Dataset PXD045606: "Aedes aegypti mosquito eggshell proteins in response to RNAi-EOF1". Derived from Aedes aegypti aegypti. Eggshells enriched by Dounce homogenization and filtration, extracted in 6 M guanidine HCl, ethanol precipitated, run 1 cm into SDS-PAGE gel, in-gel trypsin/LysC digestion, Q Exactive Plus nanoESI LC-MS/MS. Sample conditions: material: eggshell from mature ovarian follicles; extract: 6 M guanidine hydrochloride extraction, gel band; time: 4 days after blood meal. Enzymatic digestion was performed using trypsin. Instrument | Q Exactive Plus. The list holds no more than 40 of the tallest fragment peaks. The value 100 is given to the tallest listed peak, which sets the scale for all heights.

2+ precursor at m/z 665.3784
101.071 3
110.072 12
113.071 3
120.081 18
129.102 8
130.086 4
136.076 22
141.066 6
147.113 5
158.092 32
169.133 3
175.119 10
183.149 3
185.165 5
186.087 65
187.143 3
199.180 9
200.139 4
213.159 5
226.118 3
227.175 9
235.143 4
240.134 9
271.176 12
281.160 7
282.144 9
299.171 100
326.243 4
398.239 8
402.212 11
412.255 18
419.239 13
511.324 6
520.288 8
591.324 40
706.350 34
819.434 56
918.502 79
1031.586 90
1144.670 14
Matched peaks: 120.081 (Imm-F), 158.092 (a(2)), 175.119 (y(1)), 185.165 (int(IV-CO)), 186.087 (b(2)), 199.180 (int(II-CO)), 213.159 (int(IV)), 227.175 (int(II)), 271.176 (a(3)), 281.160 (b(3)-H2O), 282.144 (b(3)-NH3), 299.171 (b(3)), 326.243 (int(IIV)), 402.212 (y(3)-NH3), 412.255 (b(4)), 419.239 (y(3)), 511.324 (b(5)), 520.288 (y(4)), 591.324 (y(5)), 706.350 (y(6)), 819.434 (y(7)), 918.502 (y(8)), 1031.586 (y(9)), 1144.670 (y(10))
Assignment: NAIIVIDATPFR (firm)
Monoisotopic mass: 1328.7452 Da | Precursor error: -2.2 ppm | Backbone bonds with an ion: 9 of 11 | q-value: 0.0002 | Protein's organism: Aedes aegypti | Stretches of unproven order: N1-A2, P10-F11